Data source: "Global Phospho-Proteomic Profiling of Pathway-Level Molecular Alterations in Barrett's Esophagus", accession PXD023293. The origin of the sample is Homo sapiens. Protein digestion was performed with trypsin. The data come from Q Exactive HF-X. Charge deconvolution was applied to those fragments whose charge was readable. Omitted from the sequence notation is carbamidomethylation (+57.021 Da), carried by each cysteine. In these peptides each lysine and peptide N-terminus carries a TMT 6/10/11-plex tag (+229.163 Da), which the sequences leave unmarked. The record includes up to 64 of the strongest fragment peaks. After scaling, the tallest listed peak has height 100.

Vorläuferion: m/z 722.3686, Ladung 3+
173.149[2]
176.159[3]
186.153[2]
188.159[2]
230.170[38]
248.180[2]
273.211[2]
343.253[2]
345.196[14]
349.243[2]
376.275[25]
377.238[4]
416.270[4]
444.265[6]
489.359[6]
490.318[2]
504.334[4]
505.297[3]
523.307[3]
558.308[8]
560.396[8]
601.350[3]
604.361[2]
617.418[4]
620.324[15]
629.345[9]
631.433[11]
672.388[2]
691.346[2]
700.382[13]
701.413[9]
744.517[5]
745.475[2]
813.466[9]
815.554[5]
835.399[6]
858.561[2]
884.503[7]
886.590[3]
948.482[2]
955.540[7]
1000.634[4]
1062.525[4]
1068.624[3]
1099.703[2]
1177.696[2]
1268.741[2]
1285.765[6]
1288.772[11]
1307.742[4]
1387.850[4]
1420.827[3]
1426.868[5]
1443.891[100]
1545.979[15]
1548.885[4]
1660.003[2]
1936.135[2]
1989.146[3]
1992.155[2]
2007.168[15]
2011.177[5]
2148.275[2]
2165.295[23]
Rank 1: LCMGSGLNLCEPNNK
Assignment confidence: 0.90
Molecular formula: C84[13C]8H155N23[15N]2O28S3
Mass error: -0.2 ppm
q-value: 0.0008
Protein match: Serotransferrin (TF, P02787)
Neutral mass: 2164.084 Da
Residues the ladder does not order: C2-G4, S5-G6, L9-E11
Matched peaks:
173.149[2] ?
176.159[3] ?
186.153[2] ?
188.159[2] ?
230.170[38] whole tag
248.180[2] ?
273.211[2] ?
343.253[2] b1
345.196[14] ?
349.243[2] ?
376.275[25] y1
377.238[4] ?
416.270[4] ?
444.265[6] ?
489.359[6] ?
490.318[2] y2
504.334[4] ?
505.297[3] ?
523.307[3] ?
558.308[8] ?
560.396[8] ?
601.350[3] ?
604.361[2] y3
617.418[4] ?
620.324[15] ?
629.345[9] ?
631.433[11] ?
672.388[2] ?
691.346[2] b4
700.382[13] ?
701.413[9] y4
744.517[5] ?
745.475[2] ?
813.466[9] ?
815.554[5] ?
835.399[6] b6
858.561[2] ?
884.503[7] ?
886.590[3] ?
948.482[2] b7
955.540[7] ?
1000.634[4] ?
1062.525[4] b8
1068.624[3] ?
1099.703[2] ?
1177.696[2] ?
1268.741[2] ?
1285.765[6] ?
1288.772[11] ?
1307.742[4] ?
1387.850[4] ?
1420.827[3] ?
1426.868[5] ?
1443.891[100] ?
1545.979[15] ?
1548.885[4] ?
1660.003[2] ?
1936.135[2] ?
1989.146[3] ?
1992.155[2] ?
2007.168[15] ?
2011.177[5] ?
2148.275[2] ?
2165.295[23] ?